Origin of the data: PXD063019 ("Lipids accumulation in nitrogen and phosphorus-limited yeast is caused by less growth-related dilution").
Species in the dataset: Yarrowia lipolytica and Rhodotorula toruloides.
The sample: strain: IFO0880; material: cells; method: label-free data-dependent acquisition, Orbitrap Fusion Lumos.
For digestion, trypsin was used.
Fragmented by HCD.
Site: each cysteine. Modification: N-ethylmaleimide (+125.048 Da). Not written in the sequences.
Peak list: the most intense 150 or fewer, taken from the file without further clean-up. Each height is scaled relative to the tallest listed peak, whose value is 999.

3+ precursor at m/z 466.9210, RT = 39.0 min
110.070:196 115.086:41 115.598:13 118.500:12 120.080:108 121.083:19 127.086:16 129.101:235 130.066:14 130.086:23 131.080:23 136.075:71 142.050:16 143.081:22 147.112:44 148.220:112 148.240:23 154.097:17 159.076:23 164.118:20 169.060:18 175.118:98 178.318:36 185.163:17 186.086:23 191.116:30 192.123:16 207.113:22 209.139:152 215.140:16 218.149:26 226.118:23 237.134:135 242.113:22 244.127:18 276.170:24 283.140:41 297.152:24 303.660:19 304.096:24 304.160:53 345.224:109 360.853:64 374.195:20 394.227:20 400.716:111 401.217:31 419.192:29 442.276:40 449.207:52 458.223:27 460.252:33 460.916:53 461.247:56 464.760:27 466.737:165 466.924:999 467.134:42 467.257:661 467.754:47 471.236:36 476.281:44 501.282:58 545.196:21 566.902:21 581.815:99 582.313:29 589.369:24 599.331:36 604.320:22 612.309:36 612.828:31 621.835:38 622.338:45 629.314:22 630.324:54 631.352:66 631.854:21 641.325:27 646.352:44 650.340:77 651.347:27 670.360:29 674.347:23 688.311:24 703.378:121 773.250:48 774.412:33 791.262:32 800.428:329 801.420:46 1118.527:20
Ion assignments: 175.118: y1 | 345.224: y3 | 460.252: y4 | 646.352: y6 | 703.378: y7 | 800.428: y8 | 400.716: y8++ | 464.760: y9++ | 581.815: y11++ | 631.352: y12++ | 237.134: b2 | 471.236: b4 | 599.331: b5 | 612.828: b12++ | 622.338: y12-H2O++ | 604.320: b12-NH3++ | 209.139: a2 | 460.916: p-H2O+++ | 461.247: p-NH3+++ | 466.924: p+++ | 226.118: internal GSV-H2O | 242.113: internal PGS | 244.127: internal GSV | 276.170: internal FK | 110.070: immonium H | 120.080: immonium F | 121.083: immonium F M+1 | 401.217: y8++ M+1 | 467.257: p+++ M+1 | 582.313: y11++ M+1 | 631.854: y12++ M+1
Assignment: HVSFKPGSVDGIR, almost certain
Monoisotopic mass: 1397.7415 Da | Precursor error: -0.3 ppm | Cleavages seen: 9 of 12 | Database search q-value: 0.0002 | Neutral mass: 1397.741 Da | Order not shown by the fragments: S3-F4, S8-V9, G11-I12